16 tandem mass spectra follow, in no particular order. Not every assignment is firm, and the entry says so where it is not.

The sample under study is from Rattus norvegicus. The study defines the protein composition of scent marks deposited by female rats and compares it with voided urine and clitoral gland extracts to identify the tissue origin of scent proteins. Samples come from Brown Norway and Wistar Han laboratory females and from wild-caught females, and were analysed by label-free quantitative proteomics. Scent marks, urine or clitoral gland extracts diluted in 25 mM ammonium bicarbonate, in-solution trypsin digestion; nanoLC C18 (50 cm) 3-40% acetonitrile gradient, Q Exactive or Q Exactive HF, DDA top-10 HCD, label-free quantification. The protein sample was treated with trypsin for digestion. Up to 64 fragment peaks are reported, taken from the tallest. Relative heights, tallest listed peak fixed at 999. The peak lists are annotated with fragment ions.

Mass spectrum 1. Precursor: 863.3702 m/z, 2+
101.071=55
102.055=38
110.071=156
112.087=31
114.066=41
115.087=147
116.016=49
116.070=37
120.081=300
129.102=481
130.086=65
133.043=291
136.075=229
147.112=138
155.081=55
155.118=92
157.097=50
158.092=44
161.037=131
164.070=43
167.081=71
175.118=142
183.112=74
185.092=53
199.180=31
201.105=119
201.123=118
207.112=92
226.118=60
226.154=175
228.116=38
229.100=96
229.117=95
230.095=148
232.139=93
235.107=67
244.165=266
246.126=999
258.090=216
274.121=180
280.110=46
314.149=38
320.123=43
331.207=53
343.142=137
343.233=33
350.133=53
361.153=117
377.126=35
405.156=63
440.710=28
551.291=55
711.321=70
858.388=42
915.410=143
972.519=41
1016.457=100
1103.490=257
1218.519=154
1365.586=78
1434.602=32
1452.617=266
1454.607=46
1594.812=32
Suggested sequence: no confident match

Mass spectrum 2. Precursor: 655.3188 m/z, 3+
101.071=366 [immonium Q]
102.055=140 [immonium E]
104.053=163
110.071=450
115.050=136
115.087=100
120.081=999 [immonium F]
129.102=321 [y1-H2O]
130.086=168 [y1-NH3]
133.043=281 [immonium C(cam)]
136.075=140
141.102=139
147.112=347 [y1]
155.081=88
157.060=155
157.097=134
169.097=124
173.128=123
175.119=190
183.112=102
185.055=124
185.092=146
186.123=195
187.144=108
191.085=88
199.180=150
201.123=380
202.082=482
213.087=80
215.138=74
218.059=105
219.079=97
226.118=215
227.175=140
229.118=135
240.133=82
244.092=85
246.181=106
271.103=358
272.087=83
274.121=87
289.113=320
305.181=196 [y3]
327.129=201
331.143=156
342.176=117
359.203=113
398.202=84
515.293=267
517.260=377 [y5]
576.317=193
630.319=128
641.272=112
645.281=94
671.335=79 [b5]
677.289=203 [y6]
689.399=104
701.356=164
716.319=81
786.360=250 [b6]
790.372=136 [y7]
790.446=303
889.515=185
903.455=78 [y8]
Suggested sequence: [+57.0215]-DLKQEDFQLLC[+57.0215]PDGTK, outside chance or DLKQE[+57.0215]DFQLLC[+57.0215]PDGTK, outside chance or DLK[+57.0215]QEDFQLLC[+57.0215]PDGTK, outside chance

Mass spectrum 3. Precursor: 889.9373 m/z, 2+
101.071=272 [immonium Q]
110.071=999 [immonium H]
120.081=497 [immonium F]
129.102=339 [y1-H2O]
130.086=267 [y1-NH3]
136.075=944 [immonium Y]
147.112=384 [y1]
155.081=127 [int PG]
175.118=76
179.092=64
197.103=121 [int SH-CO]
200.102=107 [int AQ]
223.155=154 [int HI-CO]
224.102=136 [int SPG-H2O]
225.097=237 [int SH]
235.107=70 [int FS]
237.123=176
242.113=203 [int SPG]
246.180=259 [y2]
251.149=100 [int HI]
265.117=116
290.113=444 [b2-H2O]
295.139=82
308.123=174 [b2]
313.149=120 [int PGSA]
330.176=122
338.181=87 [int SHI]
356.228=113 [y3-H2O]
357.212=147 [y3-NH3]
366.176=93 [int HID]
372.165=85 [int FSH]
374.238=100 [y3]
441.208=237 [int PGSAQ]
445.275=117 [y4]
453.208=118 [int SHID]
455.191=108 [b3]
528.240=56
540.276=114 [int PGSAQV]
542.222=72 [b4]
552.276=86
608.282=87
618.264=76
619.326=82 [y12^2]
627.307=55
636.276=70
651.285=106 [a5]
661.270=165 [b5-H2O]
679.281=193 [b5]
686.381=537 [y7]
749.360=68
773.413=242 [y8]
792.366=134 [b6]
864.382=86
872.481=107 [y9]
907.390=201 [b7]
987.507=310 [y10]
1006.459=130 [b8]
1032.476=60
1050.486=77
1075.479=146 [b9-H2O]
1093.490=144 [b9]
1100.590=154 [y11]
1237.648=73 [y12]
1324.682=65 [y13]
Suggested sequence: [+43.0058]-TYFSHIDVSPGSAQVK, probable

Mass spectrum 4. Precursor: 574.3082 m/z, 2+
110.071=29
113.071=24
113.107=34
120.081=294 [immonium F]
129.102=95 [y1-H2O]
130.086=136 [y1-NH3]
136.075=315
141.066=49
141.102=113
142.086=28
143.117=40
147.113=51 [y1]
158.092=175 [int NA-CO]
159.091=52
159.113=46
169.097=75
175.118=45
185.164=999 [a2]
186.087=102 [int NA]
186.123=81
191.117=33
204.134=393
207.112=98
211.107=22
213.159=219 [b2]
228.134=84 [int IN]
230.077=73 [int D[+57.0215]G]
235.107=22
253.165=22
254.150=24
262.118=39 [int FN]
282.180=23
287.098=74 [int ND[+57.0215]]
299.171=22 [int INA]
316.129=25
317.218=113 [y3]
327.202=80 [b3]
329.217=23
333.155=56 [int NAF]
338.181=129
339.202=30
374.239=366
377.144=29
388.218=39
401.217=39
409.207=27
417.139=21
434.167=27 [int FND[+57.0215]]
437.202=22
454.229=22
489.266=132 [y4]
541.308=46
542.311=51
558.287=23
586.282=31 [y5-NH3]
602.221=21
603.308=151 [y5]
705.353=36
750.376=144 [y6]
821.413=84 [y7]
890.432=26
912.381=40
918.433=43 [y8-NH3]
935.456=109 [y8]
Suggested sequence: VINAFND[+57.0215]GLK, uncertain or VINAFNDGLK[+57.0215], outside chance

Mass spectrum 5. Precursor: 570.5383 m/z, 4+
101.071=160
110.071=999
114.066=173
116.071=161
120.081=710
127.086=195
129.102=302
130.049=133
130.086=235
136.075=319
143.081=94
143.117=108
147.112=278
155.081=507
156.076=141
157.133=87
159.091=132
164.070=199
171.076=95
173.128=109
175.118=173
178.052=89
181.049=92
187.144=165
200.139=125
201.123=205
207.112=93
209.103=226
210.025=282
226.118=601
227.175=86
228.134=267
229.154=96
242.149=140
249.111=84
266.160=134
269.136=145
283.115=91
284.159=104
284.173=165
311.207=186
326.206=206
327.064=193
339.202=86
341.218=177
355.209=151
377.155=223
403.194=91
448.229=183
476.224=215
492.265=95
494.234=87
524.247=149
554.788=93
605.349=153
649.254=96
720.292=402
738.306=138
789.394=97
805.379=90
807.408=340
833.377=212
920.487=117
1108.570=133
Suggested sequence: unidentified

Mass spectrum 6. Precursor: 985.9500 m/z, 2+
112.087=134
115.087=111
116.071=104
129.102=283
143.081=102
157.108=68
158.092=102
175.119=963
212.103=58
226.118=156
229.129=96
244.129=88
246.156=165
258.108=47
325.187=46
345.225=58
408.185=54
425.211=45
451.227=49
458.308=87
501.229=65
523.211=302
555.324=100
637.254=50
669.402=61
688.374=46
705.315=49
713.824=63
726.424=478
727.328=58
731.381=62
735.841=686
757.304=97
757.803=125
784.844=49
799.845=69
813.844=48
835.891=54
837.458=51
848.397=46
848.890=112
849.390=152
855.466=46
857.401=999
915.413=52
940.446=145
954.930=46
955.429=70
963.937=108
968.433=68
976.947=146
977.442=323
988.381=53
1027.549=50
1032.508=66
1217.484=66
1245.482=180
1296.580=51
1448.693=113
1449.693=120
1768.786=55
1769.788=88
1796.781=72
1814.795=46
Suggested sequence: none found

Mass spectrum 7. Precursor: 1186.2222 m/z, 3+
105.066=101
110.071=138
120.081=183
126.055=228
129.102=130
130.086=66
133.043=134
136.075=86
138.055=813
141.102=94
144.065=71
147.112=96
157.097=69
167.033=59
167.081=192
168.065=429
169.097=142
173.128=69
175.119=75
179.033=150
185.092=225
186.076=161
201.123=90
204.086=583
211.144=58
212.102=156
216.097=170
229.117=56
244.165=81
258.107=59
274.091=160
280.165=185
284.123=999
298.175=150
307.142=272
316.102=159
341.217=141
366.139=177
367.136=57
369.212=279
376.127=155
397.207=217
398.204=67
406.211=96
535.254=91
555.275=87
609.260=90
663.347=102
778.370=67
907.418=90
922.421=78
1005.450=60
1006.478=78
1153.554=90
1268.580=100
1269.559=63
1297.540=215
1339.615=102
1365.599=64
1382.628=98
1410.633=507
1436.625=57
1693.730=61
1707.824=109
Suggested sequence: none found

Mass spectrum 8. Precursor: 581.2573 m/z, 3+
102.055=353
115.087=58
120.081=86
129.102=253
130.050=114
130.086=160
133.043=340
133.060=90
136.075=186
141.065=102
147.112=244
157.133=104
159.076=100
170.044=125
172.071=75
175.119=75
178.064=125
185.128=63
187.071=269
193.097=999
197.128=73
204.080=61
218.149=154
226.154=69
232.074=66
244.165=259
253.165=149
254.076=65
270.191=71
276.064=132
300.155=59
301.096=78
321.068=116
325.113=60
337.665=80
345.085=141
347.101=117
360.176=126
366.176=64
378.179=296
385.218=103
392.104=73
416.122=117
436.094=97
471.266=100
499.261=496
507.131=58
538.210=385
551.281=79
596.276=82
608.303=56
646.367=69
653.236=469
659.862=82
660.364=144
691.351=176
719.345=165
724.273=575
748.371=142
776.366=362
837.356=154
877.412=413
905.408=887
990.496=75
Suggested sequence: no peptide assigned

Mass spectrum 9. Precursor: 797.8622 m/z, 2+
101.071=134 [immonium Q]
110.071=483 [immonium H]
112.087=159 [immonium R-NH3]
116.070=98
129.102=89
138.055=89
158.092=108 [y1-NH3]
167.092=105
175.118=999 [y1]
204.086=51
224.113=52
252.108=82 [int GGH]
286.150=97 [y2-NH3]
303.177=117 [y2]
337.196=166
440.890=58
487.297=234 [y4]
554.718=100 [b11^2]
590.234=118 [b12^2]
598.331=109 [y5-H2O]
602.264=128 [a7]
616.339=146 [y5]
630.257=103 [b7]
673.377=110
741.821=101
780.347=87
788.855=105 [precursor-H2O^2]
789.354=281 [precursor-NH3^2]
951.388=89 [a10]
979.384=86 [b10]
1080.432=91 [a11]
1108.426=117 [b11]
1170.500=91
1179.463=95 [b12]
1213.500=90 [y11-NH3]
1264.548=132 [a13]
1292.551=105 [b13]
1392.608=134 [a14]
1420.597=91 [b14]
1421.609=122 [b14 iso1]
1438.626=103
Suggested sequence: IGGHGGEYGEEALQR and a sodium ion in place of a proton (+21.982 Da), position not fixed by the fragments, uncertain

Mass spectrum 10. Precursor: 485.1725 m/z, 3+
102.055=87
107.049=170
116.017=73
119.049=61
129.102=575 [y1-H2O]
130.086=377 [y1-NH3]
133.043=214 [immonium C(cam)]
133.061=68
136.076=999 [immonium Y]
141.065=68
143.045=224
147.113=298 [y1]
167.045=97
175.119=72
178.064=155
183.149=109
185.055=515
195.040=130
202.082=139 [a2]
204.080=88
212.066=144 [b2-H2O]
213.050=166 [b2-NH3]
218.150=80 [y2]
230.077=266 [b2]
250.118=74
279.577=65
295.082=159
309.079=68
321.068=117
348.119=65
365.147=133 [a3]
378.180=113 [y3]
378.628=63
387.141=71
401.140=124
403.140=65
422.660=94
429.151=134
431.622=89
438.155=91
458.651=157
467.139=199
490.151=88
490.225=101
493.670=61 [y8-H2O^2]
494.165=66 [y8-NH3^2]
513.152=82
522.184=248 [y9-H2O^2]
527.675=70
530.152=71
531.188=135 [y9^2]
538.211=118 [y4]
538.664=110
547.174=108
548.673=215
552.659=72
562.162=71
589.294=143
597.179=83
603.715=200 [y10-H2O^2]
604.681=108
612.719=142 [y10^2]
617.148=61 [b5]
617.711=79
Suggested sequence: DNYGELADC[+57.0215]C[+57.0215]AK, carrying a calcium ion in place of two protons (+37.947 Da) at an undetermined site, probable
Protein: Albumin (Alb, P02770)
Protein positions: 106-117

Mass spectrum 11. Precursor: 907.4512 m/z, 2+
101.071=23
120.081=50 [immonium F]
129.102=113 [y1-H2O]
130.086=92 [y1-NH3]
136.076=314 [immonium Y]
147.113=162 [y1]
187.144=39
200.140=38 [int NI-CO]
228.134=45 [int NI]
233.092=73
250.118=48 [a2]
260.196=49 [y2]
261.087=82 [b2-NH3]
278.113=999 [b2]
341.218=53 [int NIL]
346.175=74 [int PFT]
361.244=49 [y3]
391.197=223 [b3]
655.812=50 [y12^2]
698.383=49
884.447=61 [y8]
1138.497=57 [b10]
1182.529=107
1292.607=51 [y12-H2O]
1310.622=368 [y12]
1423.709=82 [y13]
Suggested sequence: YNILPEAEGEAPFTLK with a sodium ion in place of a proton (+21.982 Da); the site is not settled, probable

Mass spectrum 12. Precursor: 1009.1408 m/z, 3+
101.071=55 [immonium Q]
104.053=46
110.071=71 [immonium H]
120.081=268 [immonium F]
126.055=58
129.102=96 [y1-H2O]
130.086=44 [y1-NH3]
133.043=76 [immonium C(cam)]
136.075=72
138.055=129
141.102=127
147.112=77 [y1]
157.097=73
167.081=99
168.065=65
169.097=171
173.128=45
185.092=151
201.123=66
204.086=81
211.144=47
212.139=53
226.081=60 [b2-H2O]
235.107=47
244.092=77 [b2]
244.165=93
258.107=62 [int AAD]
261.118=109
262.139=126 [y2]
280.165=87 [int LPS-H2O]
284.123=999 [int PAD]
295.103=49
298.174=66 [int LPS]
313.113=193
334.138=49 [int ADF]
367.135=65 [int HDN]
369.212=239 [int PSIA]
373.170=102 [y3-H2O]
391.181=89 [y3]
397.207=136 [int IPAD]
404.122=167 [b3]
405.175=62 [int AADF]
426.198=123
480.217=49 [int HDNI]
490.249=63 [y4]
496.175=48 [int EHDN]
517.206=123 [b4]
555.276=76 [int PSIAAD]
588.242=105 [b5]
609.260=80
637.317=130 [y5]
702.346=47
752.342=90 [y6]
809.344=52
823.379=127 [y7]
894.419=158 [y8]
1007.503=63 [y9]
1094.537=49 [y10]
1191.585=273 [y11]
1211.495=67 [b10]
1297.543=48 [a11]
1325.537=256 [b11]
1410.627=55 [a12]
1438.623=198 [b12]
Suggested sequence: [+27.9949]-SQC[+57.0215]LAEIEHDNIPADLPSIAADFVEDK, probable
Protein: Albumin (Alb, P02770)
Protein positions: 311-337

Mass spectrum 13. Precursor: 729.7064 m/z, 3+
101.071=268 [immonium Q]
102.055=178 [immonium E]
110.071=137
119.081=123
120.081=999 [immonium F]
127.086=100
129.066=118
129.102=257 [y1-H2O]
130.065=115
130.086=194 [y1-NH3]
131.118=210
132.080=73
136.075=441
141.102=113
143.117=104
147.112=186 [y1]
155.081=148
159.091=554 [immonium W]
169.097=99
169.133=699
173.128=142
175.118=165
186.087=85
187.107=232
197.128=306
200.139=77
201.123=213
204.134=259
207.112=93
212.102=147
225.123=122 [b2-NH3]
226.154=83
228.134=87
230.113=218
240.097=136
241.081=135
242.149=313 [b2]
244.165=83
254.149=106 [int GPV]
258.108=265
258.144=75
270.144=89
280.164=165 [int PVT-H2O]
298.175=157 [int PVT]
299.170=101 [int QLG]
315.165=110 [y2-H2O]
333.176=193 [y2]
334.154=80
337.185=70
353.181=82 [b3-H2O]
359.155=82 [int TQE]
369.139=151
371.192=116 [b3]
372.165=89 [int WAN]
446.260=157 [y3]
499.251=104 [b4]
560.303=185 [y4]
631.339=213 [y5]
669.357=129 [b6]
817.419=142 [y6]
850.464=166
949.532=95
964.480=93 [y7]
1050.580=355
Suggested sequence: LQEQLGPVTQEFWANLE[+57.0215]K, favoured

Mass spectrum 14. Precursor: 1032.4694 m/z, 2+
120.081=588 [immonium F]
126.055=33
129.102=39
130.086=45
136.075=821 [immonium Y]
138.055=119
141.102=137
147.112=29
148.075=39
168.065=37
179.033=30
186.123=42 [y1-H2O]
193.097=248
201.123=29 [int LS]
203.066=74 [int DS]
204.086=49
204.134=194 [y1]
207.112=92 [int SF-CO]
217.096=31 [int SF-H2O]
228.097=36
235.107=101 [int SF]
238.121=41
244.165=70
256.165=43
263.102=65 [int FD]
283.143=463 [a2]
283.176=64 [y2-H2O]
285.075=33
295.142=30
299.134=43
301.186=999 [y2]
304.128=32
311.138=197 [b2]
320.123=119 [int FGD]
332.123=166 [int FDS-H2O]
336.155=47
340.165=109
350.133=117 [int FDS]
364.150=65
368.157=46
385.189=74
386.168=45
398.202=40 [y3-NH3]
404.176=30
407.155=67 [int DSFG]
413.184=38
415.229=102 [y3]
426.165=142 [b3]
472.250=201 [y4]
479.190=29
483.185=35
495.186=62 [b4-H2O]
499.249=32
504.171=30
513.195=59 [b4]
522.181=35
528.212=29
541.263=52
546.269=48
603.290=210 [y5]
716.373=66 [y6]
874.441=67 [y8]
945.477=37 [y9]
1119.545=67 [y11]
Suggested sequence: YFDSFGDLSSASAIMGNPK[+57.0215], favoured

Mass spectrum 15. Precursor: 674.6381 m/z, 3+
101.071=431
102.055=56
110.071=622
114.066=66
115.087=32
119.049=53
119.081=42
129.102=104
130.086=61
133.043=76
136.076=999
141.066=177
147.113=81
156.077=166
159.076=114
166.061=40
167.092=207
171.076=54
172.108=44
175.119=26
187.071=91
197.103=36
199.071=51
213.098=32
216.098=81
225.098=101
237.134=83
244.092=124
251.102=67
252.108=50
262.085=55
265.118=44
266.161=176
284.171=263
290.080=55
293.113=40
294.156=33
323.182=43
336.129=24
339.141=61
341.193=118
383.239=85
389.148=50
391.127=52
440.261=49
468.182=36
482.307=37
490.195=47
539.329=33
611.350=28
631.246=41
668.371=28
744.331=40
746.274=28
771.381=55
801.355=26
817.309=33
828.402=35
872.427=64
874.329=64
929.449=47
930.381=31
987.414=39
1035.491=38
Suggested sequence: unassigned

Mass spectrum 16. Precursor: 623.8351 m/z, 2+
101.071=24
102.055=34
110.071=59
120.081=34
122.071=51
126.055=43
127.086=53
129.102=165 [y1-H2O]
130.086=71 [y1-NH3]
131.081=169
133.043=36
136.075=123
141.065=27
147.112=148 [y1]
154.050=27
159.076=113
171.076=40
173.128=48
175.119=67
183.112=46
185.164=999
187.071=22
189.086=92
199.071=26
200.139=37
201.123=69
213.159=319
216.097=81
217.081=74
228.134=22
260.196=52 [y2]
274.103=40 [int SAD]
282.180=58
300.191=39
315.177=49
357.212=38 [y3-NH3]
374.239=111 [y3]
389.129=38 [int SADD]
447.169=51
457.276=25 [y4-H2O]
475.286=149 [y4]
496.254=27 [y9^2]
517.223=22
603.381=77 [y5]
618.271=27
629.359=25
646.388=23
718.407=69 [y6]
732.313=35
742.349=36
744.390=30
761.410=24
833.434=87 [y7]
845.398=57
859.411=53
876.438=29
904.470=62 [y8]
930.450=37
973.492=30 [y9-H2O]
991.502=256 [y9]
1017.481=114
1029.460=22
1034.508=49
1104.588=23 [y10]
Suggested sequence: [+43.0058]-VLSADDKTNIK, favoured or VLSADDK[+43.0058]TNIK, outside chance